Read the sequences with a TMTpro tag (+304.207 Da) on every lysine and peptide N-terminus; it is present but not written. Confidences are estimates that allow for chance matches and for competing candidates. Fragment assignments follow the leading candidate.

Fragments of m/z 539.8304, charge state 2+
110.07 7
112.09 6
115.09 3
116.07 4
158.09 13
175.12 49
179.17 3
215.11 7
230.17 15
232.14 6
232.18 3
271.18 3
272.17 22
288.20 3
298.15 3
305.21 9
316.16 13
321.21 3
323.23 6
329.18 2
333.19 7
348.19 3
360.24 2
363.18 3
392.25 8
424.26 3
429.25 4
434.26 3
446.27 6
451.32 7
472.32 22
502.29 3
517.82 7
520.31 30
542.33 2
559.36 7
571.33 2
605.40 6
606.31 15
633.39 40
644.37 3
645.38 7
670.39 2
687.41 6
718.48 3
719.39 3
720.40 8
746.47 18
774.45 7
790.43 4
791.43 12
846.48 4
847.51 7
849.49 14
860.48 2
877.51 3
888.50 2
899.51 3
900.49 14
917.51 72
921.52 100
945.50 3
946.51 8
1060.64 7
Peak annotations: 112.09 -> immonium R-NH3; 158.09 -> y(1)-NH3; 175.12 -> y(1); 215.11 -> y(2)-NH3; 232.14 -> y(2); 271.18 -> y(5)-H2O^2; 305.21 -> intact tag; 316.16 -> y(3)-NH3; 333.19 -> y(3); 392.25 -> b(1); 429.25 -> y(4)-NH3; 446.27 -> y(4); 502.29 -> b(2)-H2O; 520.31 -> b(2); 542.33 -> y(5)-NH3; 559.36 -> y(5); 605.40 -> a(3); 633.39 -> b(3); 670.39 -> y(6)-NH3; 687.41 -> y(6); 718.48 -> a(4); 746.47 -> b(4); 847.51 -> b(5)
Peptide call: SQLLTGR
Probability correct: 99%
Other possibilities: none found
PTMs: only the fixed ones | Chemical formula: C40[13C]7H84N12[15N]2O14 | Theoretical neutral mass: 1077.6467 Da | Share of listed intensity explained: 38% | Measured neutral mass: 1077.646 Da | Residues the ladder does not order: none

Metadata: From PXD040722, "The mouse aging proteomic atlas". Organism: Mus musculus. Experimental condition: strain: C57BL/6J; genotype: wild type; mixed in run: ages 6, 15, 24 and 30 months. Peptides were generated by digestion with trypsin. These spectra were measured on Orbitrap Fusion Lumos.